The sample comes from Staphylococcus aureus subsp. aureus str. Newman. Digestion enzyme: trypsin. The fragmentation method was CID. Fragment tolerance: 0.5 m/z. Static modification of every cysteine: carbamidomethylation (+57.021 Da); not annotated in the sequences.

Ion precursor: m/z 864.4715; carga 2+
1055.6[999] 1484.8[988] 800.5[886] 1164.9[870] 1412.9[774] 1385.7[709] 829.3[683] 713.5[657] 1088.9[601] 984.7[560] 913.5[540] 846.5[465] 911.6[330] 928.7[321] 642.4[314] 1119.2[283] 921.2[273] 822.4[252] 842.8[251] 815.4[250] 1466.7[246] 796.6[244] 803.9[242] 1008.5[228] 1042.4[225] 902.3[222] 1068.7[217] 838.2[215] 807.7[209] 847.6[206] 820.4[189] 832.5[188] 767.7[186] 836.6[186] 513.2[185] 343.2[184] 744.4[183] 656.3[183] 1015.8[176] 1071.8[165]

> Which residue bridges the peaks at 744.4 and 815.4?
Gap: 71.0 | Match: alanine (A) | Residue mass: 71.0

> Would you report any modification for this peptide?
Negative.

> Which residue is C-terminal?
That is lysine (K).

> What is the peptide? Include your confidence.
NSNPFIAALSAEGIVPK - 99%

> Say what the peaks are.
343.2: y3+, 642.4: y6+, 656.3: b6-NH3+, 713.5: y7+, 744.4: b7+, 800.5: y8+, 807.7: y16++, 815.4: b8+, 913.5: y9+, 984.7: y10+, 1055.6: y11+, 1068.7: b11-H2O+, 1385.7: b14+, 1412.9: y14+, 1466.7: b15-H2O+, 1484.8: b15+

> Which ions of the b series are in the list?
b7, b8, b14 and b15.

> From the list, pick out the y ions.
y3, y6, y7, y8, y9, y10, y11, y14 and y16.